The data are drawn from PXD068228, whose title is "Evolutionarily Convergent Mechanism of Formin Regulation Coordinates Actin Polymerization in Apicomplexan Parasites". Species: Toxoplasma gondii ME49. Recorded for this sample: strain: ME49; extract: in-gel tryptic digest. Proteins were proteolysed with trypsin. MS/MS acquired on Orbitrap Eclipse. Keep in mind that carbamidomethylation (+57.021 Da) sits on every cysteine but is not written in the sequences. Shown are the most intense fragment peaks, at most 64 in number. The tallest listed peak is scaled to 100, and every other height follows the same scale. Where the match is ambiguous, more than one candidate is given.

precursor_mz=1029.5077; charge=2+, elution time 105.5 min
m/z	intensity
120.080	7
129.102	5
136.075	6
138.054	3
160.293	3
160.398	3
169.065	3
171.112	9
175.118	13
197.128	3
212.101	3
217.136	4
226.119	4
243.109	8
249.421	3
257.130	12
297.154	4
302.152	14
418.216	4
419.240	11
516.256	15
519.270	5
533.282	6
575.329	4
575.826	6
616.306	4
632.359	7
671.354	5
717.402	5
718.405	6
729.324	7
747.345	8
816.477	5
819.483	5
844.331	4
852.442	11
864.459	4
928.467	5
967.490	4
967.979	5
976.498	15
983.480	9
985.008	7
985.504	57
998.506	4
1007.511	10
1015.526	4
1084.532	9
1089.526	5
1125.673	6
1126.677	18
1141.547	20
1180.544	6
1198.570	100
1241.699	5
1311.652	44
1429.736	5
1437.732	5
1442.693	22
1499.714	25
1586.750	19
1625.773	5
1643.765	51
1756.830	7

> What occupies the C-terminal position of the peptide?
R, that is, arginine.

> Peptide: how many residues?
20 residues in total.

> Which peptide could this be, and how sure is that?
VAMIGSGMIGGTMGYLCALR - 99%

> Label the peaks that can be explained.
136.075 (Y immonium), 171.112 (b2), 175.118 (y1), 302.152 (b3), 519.270 (y4), 616.306 (b7), 632.359 (y5), 747.345 (b8), 852.442 (y7), 983.480 (y8), 1084.532 (y9), 1141.547 (y10), 1198.570 (y11), 1311.652 (y12), 1442.693 (y13), 1499.714 (y14), 1586.750 (y15), 1625.773 (y16-H2O), 1643.765 (y16)

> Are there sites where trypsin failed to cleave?
No missed sites.

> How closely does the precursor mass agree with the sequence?
The expected m/z is 1029.5038, making the error +3.8 ppm.

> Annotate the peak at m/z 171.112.
m/z 171.112 is labelled b2, which refers to the first 2 residues (VA), charge 1+.